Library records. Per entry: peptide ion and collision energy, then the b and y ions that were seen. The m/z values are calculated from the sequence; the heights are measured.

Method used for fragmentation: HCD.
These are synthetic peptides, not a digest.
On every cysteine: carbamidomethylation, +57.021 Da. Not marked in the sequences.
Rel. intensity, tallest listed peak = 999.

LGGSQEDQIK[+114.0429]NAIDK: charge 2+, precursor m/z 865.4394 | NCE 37
[147.113, 430] [y1]
[171.113, 300] [b2]
[228.134, 250] [b3]
[262.140, 999] [y2]
[315.166, 240] [b4]
[375.224, 380] [y3]
[446.261, 470] [y4]
[560.304, 569] [y5]
[687.294, 160] [b7]
[802.442, 609] [y6]
[815.353, 80] [b8]
[915.526, 330] [y7]
[1158.611, 330] [y9]
[1287.654, 140] [y10]

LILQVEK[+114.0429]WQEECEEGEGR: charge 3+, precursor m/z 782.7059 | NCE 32
[175.119, 110] [y1]
[227.175, 999] [b2]
[232.140, 390] [y2]
[340.259, 110] [b3]
[361.183, 80] [y3]
[418.204, 589] [y4]
[418.664, 30] [y7++]
[468.318, 100] [b4]
[547.247, 430] [y5]
[567.386, 50] [b5]
[676.290, 380] [y6]
[696.429, 30] [b6]
[825.844, 190] [y12++]
[836.320, 789] [y7]
[890.366, 80] [y13++]
[939.900, 130] [y14++]
[965.363, 709] [y8]
[1003.929, 40] [y15++]
[1060.471, 50] [y16++]
[1094.406, 969] [y9]
[1222.464, 739] [y10]
[1408.543, 749] [y11]
[1650.681, 90] [y12]
[1779.724, 70] [y13]
[1878.792, 30] [y14]

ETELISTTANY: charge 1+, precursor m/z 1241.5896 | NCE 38
[182.081, 44] [y1]
[231.098, 538] [b2]
[296.124, 252] [y2]
[360.140, 999] [b3]
[473.224, 285] [b4]
[586.308, 44] [b5]

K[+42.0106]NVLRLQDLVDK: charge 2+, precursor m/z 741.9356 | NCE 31
[147.113, 360] [y1]
[262.140, 869] [y2]
[285.156, 180] [b2]
[361.208, 220] [y3]
[384.224, 50] [b3]
[474.292, 350] [y4]
[505.293, 749] [b8++]
[561.835, 60] [b9++]
[589.319, 50] [y5]
[653.409, 50] [b5]
[766.493, 60] [b6]
[894.552, 100] [b7]
[986.563, 60] [y8]
[1009.579, 999] [b8]
[1099.647, 40] [y9]
[1122.663, 549] [b9]
[1198.715, 50] [y10]
[1221.731, 649] [b10]
[1336.758, 450] [b11]

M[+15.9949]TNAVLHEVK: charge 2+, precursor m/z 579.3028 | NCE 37
[147.113, 729] [y1]
[246.181, 430] [y2]
[249.090, 849] [b2]
[313.187, 30] [y5++]
[363.133, 170] [b3]
[375.224, 320] [y3]
[392.195, 30] [b7++]
[398.240, 90] [y7++]
[434.170, 300] [b4]
[455.261, 30] [y8++]
[505.785, 30] [y9++]
[512.283, 999] [y4]
[533.239, 100] [b5]
[625.367, 909] [y5]
[646.323, 80] [b6]
[724.435, 569] [y6]
[783.382, 30] [b7]
[795.472, 529] [y7]
[909.515, 599] [y8]
[912.424, 70] [b8]
[1010.563, 160] [y9]